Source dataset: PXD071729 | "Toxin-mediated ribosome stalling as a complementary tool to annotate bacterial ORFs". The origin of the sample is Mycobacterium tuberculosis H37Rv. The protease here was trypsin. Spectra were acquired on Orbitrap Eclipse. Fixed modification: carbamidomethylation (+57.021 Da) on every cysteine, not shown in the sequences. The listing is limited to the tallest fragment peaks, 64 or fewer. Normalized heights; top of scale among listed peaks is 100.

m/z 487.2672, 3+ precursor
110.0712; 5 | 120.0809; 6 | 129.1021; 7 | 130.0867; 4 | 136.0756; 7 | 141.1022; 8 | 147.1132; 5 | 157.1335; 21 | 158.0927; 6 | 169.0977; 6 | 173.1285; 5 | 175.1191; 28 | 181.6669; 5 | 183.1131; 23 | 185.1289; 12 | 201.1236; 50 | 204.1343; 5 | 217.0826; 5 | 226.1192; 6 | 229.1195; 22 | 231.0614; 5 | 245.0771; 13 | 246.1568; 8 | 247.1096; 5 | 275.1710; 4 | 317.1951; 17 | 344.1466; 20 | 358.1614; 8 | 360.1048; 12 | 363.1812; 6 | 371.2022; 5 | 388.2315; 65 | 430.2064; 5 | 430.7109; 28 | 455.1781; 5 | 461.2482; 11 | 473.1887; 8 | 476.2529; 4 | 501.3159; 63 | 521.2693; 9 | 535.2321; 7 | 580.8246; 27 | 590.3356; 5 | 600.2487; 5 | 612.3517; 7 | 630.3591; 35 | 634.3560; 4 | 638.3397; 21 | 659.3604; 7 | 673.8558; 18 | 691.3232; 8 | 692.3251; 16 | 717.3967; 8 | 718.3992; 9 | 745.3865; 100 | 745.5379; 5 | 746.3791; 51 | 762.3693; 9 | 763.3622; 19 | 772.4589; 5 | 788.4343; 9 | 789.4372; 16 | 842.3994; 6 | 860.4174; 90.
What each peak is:
| m/z | ion |
|---|---|
| 175.1191 | y1 |
| 461.2482 | y4 |
| 580.8246 | y10++ |
| 638.3397 | y11++ |
| 673.8558 | y12++ |
| 185.1289 | b2 |
| 158.0927 | y1-NH3 |
| 745.3865 | y7-NH3 |
| 157.1335 | a2 |
Candidates, best first: {"LADERLTTVSAQR": 0.90}
Mods: none
Molecular formula: C60H106N20O22
Calculated monoisotopic mass: 1458.7791 Da
Matched intensity: 24%
Organism: Mycobacterium tuberculosis
Precursor neutral mass: 1458.780 Da
Residues the ladder does not order: E4-V9, S10-Q12
Another precursor seems to contribute: LDDELAAAR [z=2] - b2 229.1195, y2 246.1568, y3 317.1951, b3 344.1466, y4 388.2315, b4 473.1887, y5 501.3159, y6 630.3591, y8 860.4174